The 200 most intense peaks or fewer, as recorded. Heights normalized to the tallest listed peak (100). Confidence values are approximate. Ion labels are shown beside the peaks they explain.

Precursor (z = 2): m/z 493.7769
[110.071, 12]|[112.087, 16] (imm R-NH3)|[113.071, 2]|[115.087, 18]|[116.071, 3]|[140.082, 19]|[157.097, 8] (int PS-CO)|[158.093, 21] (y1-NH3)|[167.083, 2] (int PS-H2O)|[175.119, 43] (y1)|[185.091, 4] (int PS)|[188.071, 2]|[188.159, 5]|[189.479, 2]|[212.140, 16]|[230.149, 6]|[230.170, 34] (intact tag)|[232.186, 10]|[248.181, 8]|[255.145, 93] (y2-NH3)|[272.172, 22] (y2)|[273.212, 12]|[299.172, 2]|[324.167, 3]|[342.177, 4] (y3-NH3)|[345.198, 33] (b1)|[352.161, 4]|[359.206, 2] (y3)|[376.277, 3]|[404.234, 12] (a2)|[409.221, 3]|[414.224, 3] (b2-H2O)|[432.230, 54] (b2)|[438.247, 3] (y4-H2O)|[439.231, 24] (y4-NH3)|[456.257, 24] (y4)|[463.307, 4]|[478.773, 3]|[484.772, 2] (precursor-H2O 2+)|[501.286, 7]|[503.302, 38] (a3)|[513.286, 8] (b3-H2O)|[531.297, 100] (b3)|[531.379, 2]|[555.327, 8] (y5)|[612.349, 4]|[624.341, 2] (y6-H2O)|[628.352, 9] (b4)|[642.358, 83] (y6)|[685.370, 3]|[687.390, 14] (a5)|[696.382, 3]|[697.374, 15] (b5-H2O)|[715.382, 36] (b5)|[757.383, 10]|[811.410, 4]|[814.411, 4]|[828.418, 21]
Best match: [+229.1629]-DSVPSPR
Confidence in the match: 99%
Runners-up: n/a
Modifications: a TMT 6/10/11-plex tag on the N-terminus; Calculated monoisotopic mass: 985.5395 Da; Error: -0.3 ppm; Explained intensity: 79%; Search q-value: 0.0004; Source protein: ATP-citrate synthase (ACLY, P53396); Location: 477-483; Measured neutral mass: 985.539 Da; Cleavage: one end was not made by the enzyme; Residues whose order the peaks leave open: none

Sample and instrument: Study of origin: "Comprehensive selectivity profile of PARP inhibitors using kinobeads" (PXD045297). Biological source: Homo sapiens. Conditions of this sample: material: lysate mix of HEK293, K-562, HepG2 cells and placenta; method: kinobeads pull-down, TMT labelled. Protease: trypsin.